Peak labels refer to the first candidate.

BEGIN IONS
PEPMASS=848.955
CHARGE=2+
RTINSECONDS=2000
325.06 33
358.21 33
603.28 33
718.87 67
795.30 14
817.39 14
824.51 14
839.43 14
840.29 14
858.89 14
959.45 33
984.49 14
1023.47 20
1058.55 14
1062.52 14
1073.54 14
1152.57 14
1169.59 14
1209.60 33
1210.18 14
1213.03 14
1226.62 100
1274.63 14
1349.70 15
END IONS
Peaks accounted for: 358.21 [b3], 603.28 [y5], 718.87 [y13++], 959.45 [y8], 1152.57 [y10-NH3], 1169.59 [y10], 1209.60 [y11-NH3], 1226.62 [y11]
Rank 1: FLPIGPLIENNNNNK
Reliability: very likely, 90%
Formula: C76H121N21O23; Calculated monoisotopic mass: 1695.8944 Da; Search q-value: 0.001; Taxon: Cicer arietinum; Neutral mass: 1695.895 Da; Residues the ladder does not order: F1-L2, P6-L7, I8-N10, N11-K15

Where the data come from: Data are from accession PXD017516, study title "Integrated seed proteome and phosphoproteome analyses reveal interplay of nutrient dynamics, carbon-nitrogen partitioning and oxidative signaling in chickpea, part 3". The sample comes from Cicer arietinum. Digested with trypsin. The instrument in this experiment was TripleTOF 6600.